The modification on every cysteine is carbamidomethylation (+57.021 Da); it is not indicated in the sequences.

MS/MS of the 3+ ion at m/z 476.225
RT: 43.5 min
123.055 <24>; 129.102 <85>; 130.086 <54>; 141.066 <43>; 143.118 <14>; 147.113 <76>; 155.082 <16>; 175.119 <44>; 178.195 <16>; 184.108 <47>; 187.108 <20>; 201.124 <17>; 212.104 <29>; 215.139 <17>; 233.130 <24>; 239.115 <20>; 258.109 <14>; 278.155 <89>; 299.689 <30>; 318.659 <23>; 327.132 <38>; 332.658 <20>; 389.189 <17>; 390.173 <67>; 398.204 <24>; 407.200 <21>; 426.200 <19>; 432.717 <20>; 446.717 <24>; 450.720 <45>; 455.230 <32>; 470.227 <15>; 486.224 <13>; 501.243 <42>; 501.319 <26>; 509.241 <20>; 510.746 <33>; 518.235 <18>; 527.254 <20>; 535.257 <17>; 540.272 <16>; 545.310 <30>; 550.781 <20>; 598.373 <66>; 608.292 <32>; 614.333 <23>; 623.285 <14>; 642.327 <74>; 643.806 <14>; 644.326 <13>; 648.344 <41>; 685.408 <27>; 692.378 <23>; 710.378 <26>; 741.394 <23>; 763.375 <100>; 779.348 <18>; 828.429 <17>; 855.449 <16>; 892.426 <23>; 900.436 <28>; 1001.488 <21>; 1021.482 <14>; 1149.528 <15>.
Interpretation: GT(-h2o)ADVTHDLQEMK, strong
Modifications: dehydration on T2 | Chemical formula: C59H95N17O22S | Monoisotopic mass: 1425.6558 Da | Matched intensity: 66% | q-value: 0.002 | Species: Homo sapiens | Observed mass: 1425.653 Da
Interpreted peaks: 763.375 [y_6+]; 278.155 [y_2+]; 129.102 [y_1-H2O+]; 147.113 [y_1+]; 390.173 [b_8++]; 130.086 [y_1-NH3+]; 184.108 [a_3+]; 450.720 [y_7++]; 141.066 [b_2+]; 501.243 [y_8++]; 648.344 [y_5+]; 327.132 [b_4+]; 510.746 [b_10++]; 608.292 [y_10++]; 212.104 [b_3+]; 900.436 [y_7+]; 123.055 [b_2-H2O+]; 398.204 [a_5+]; 446.717 [b_9++]; 892.426 [b_9+]; 1001.488 [y_8+]; 407.200 [y_3+]; 509.241 [b_6-H2O+]; 239.115 [internal TH]; 332.658 [b_7++]; 550.781 [y_9++]; 527.254 [b_6+]; 426.200 [b_5+]; 518.235 [y_4-NH3+]; 779.348 [b_8+]; 389.189 [y_3-H2O+]; 535.257 [y_4+]; 201.124 [internal VT]; 155.082 [internal T(-h2o)A]; 1149.528 [b_11+]; 470.227 [parent-H2O+++]; 258.109 [internal QE]; 643.806 [y_11++]; 486.224 [internal DLQE]

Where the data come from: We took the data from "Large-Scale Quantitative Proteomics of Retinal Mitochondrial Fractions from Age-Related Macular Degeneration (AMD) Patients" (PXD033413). Derived from Homo sapiens. The sample: material: retinal pigment epithelium, organelle-enriched fraction; clinical group: early AMD (Minnesota Grading System stage 2). Digestion was done with trypsin. Acquisition instrument: Orbitrap Fusion Lumos.